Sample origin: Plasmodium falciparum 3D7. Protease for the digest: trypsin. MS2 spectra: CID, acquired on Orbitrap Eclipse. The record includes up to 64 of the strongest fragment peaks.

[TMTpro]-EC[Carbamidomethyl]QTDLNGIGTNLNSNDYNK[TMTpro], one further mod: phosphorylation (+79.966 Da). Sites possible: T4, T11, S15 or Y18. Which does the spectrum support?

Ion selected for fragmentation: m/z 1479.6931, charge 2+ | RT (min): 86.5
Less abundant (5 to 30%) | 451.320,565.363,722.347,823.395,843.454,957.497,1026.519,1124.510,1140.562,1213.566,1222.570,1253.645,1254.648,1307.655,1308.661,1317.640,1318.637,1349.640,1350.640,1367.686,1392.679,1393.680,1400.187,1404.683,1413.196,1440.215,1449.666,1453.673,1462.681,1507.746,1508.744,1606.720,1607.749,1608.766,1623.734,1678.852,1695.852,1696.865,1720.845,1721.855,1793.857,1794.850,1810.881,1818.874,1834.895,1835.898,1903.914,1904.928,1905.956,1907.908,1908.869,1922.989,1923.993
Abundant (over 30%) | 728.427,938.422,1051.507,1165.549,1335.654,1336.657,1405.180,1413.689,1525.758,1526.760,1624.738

Site assignment: S15 ([TMTpro]-EC[Carbamidomethyl]QTDLNGIGTNLNS[Phospho]NDYNK[TMTpro]). Supporting ion data: y3 at 728.427, y4 at 843.454 and y5 at 957.497. Fit: S15, not Y18. What is seen for b13 at 1720.845 and b14 at 1834.895 fits S15 and does not fit T11. S15 fits b5 at 938.422, b7 at 1165.549 and b9 at 1335.654; the alternative, T4, fails to.

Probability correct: 99%
Interpreted peaks:
451.320,y1
565.363,y2
722.347,b3
728.427,y3
823.395,b4
843.454,y4
938.422,b5
957.497,y5
1026.519,y6-H3PO4
1051.507,b6
1140.562,y7-H3PO4
1165.549,b7
1222.570,b8
1253.645,y8-H3PO4
1254.648,y8-H3PO4 isotope
1307.655,a9
1308.661,a9 isotope
1317.640,b9-H2O
1318.637,b9-NH3
1335.654,b9
1336.657,b9 isotope
1367.686,y9-H3PO4
1392.679,b10
1393.680,b10 isotope
1525.758,y11-H3PO4
1526.760,y11-H3PO4 isotope
1606.720,y11-NH3
1623.734,y11
1624.738,y11 isotope
1695.852,y13-H3PO4
1696.865,y13-H3PO4 isotope
1720.845,b13
1721.855,b13 isotope
1793.857,y13
1794.850,y13 isotope
1834.895,b14
1835.898,b14 isotope
1903.914,b15-H3PO4
1904.928,b15-H3PO4 isotope
1922.989,y15-H3PO4